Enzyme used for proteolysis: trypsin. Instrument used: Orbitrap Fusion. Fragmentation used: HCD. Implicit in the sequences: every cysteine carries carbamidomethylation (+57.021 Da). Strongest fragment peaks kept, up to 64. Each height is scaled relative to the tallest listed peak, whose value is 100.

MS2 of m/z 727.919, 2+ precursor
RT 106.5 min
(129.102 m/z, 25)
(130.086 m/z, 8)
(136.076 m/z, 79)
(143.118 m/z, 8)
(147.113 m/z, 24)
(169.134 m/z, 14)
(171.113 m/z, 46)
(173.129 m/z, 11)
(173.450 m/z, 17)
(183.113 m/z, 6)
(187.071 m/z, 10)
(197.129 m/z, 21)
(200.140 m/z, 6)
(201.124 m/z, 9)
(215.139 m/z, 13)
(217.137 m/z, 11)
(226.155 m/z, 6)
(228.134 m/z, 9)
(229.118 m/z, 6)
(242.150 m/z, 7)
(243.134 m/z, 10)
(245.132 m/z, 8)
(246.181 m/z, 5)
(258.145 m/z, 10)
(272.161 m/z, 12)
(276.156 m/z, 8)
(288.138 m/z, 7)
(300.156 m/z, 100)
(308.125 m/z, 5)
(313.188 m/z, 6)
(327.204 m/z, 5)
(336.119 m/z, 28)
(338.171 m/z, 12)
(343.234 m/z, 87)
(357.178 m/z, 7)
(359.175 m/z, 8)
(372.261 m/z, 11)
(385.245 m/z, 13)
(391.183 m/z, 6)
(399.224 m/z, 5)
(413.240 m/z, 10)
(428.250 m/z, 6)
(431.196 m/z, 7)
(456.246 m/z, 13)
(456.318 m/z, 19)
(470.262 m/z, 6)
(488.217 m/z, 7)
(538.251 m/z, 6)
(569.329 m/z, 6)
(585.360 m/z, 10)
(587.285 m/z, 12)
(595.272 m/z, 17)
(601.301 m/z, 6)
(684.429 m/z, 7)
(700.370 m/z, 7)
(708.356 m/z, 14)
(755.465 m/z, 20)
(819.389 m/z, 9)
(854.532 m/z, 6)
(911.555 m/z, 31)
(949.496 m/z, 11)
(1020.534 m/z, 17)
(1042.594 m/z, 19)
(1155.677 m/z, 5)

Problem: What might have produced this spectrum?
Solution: IGEIMGVAVEIPVK
Conf.: high
Competing matches: -

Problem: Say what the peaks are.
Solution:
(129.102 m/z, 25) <y_1-H2O>
(130.086 m/z, 8) <y_1-NH3>
(136.076 m/z, 79) <?>
(143.118 m/z, 8) <a_2>
(147.113 m/z, 24) <y_1>
(169.134 m/z, 14) <int(PV-CO)>
(171.113 m/z, 46) <b_2>
(173.129 m/z, 11) <?>
(173.450 m/z, 17) <?>
(183.113 m/z, 6) <?>
(187.071 m/z, 10) <int(GE)>
(197.129 m/z, 21) <int(PV)>
(200.140 m/z, 6) <?>
(201.124 m/z, 9) <int(VE-CO)>
(215.139 m/z, 13) <int(EI-CO)>
(217.137 m/z, 11) <int(IM-CO)>
(226.155 m/z, 6) <?>
(228.134 m/z, 9) <int(GVA)>
(229.118 m/z, 6) <int(VE)>
(242.150 m/z, 7) <?>
(243.134 m/z, 10) <int(EI)>
(245.132 m/z, 8) <int(IM)>
(246.181 m/z, 5) <y_2>
(258.145 m/z, 10) <?>
(272.161 m/z, 12) <a_3>
(276.156 m/z, 8) <?>
(288.138 m/z, 7) <int(MGV)>
(300.156 m/z, 100) <b_3>
(308.125 m/z, 5) <?>
(313.188 m/z, 6) <?>
(327.204 m/z, 5) <int(GVAV)>
(336.119 m/z, 28) <?>
(338.171 m/z, 12) <?>
(343.234 m/z, 87) <y_3>
(357.178 m/z, 7) <?>
(359.175 m/z, 8) <int(MGVA)>
(372.261 m/z, 11) <?>
(385.245 m/z, 13) <a_4>
(391.183 m/z, 6) <?>
(399.224 m/z, 5) <int(VAVE)>
(413.240 m/z, 10) <b_4>
(428.250 m/z, 6) <?>
(431.196 m/z, 7) <int(GEIM)>
(456.246 m/z, 13) <?>
(456.318 m/z, 19) <y_4>
(470.262 m/z, 6) <?>
(488.217 m/z, 7) <?>
(538.251 m/z, 6) <?>
(569.329 m/z, 6) <?>
(585.360 m/z, 10) <y_5>
(587.285 m/z, 12) <?>
(595.272 m/z, 17) <?>
(601.301 m/z, 6) <b_6>
(684.429 m/z, 7) <y_6>
(700.370 m/z, 7) <b_7>
(708.356 m/z, 14) <?>
(755.465 m/z, 20) <y_7>
(819.389 m/z, 9) <?>
(854.532 m/z, 6) <y_8>
(911.555 m/z, 31) <y_9>
(949.496 m/z, 11) <?>
(1020.534 m/z, 17) <?>
(1042.594 m/z, 19) <y_10>
(1155.677 m/z, 5) <y_11>
Likely also present: DGYVALQLGFDEK (2+), giving 276.156 [y_2] | 336.119 [b_3] | 391.183 [y_3] | 538.251 [y_4] | 595.272 [y_5] | 708.356 [y_6] | 949.496 [y_8] | 1020.534 [y_9]